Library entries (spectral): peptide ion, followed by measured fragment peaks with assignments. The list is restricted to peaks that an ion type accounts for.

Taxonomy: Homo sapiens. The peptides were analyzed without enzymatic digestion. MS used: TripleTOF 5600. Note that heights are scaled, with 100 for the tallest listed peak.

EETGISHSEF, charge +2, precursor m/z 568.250
84.045 19 immonium E-H2O
120.081 20 immonium F
166.086 34 y1
231.100 31 a2
399.154 30 b4-H2O
439.210 19 y8^2
441.177 24 internal-SHSE
519.221 26 y4
559.244 19 precursor-H2O^2
606.252 83 y5
776.360 100 y7
877.406 40 y8
952.403 52 b9-H2O
Probability: 99%

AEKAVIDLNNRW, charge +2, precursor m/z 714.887
173.092 8 a2
201.088 6 b2
228.136 4 internal-LN
299.208 5 internal-KAV
311.174 6 b3-H2O
329.182 11 b3
382.211 20 b4-H2O
400.218 35 b4
456.246 4 internal-IDLN
475.240 4 y3
499.283 15 b5
702.367 43 y5
817.392 28 y6
930.473 56 y7
1029.544 38 y8
1100.583 40 y9
1211.645 4 y10-NH3
1228.688 7 y10
1428.753 100 precursor
Probability: 99%

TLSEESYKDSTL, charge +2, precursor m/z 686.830
187.146 100 a2
189.088 6 internal-ST
215.140 24 b2
244.129 7 internal-KD
302.171 9 b3
346.121 6 internal-SEE
407.194 6 internal-YKD
433.158 8 internal-SEES
545.303 10 y5-H2O
563.302 36 y5
612.270 6 b11-H2O^2
726.364 14 y6
795.396 6 y7-H2O
813.384 12 y7
924.446 10 y8-H2O
942.428 14 y8
1053.478 5 b9
1122.517 8 b10-H2O
1140.493 10 b10
1158.514 57 y10
Probability: 99%